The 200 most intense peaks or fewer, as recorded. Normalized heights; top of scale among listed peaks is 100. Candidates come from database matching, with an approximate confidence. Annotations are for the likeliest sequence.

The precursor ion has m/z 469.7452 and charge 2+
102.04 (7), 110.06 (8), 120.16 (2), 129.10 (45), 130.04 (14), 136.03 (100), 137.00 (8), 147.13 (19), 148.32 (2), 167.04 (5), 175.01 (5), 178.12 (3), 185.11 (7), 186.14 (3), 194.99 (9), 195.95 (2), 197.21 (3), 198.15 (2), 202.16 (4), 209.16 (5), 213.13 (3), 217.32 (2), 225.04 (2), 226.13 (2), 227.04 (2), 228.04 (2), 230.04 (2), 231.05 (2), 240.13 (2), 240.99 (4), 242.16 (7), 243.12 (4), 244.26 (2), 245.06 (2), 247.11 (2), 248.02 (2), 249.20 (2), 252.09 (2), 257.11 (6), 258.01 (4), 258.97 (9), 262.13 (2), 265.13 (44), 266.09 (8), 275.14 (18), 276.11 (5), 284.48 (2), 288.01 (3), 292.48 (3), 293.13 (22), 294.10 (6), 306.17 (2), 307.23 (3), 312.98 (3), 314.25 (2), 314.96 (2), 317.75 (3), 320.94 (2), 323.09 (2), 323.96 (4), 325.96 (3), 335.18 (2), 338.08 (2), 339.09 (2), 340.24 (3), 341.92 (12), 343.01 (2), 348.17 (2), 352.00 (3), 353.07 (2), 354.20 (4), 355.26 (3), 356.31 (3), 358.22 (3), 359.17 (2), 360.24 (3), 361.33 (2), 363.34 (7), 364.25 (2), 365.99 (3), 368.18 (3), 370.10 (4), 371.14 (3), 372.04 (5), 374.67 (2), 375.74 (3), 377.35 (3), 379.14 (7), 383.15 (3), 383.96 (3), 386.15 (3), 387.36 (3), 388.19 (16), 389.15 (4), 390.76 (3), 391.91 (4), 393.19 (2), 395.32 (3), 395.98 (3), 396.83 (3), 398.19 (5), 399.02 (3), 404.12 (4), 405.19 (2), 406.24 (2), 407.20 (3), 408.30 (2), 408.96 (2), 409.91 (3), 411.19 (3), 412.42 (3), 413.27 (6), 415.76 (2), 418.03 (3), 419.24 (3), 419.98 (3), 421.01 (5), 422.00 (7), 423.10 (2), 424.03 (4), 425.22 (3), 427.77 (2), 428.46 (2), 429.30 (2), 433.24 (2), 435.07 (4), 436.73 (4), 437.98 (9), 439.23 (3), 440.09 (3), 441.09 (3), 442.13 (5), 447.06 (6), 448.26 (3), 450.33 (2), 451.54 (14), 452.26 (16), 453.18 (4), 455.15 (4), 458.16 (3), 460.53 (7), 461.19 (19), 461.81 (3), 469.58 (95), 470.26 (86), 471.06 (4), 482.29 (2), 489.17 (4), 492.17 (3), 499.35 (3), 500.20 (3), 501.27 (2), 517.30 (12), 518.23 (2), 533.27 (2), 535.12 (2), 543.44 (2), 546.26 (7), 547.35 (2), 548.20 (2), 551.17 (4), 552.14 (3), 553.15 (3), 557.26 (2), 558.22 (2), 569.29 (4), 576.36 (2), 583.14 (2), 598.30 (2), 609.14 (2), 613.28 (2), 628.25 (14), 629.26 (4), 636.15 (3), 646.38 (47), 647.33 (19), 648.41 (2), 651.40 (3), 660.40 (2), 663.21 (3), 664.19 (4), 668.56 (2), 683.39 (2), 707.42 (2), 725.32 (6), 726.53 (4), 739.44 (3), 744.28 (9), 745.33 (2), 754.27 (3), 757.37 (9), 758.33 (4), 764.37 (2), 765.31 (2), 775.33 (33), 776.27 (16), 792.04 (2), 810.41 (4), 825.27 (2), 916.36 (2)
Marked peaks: 147.13 y1 +K; 275.14 y2 +K; 388.19 y3 +L; 517.30 y4 +E; 646.38 y5 +E; 293.13 b2 +EY; 551.17 b4 +EE; 129.10 y1-H2O; 499.35 y4-H2O; 404.12 b3-H2O; 775.33 b6-NH3; 102.04 a1; 265.13 a2; 136.03 imm. Y; 389.15 y3 isotope; 518.23 y4 isotope; 647.33 y5 isotope; 776.27 b6-NH3 isotope
Candidate peptides:
1) EYEELKK (confidence 0.55)
2) YEEELKK (confidence 0.40)
These differ by one swap of neighbours.

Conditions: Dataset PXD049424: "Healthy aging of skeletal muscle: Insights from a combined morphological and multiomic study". Species of origin: Homo sapiens. Sample details: material: skeletal muscle biopsy; clinical group: healthy (no neuromuscular disorder); extract: whole tissue protein lysate, tryptic digest. The enzyme used for digestion was trypsin. The fragmentation method was HCD, and the measurements were made on Orbitrap Fusion Lumos. Fragment masses are of low resolution, good to about 0.5 m/z.